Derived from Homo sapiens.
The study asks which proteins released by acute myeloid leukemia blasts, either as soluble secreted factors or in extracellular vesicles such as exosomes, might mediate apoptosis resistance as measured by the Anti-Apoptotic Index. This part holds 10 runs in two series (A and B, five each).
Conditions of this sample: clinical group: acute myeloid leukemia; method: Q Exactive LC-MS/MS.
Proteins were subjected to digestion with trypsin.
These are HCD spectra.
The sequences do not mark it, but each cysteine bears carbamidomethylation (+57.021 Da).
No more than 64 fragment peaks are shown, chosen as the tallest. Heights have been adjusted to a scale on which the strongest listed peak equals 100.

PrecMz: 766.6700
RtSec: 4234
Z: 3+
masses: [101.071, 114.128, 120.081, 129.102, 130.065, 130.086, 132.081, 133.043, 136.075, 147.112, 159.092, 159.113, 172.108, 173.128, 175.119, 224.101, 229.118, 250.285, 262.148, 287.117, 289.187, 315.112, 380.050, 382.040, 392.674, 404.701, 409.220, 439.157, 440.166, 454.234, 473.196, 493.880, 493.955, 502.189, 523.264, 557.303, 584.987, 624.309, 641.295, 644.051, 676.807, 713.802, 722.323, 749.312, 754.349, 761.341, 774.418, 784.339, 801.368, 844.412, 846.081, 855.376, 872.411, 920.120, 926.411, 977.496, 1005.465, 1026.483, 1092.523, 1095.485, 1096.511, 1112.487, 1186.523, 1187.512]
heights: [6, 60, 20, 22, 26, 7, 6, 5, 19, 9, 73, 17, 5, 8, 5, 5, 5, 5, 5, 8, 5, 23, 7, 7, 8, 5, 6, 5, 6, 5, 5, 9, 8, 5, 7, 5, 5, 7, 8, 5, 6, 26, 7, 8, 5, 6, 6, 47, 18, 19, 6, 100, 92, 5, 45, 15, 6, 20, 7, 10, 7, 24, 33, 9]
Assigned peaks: 175.12 -> y1+; 262.15 -> y2+; 409.22 -> y3+; 523.26 -> y4+; 624.31 -> y5+; 784.34 -> y6+; 392.67 -> y6++; 855.38 -> y7+; 926.41 -> y8+; 1112.49 -> y9+; 713.80 -> y12++; 749.31 -> y13++; 801.37 -> b7+; 872.41 -> b8+; 1026.48 -> b10+; 1186.52 -> b11+; 722.32 -> b13++; 844.41 -> a8+; 315.11 -> int. PGC; 120.08 -> imm(F); 133.04 -> imm(C(cam)); 159.09 -> imm(W)
Likeliest peptide: (ac)-ADSERLSAPGCWAACTNFSR [0.99]
Molecular formula: C95H144N30O33S2 | Calculated monoisotopic mass: 2296.9954 Da | Protein: Proteolipid protein 2 (PLP2, Q04941) | Position in protein: 2-21 | Measured neutral mass: 2296.988 Da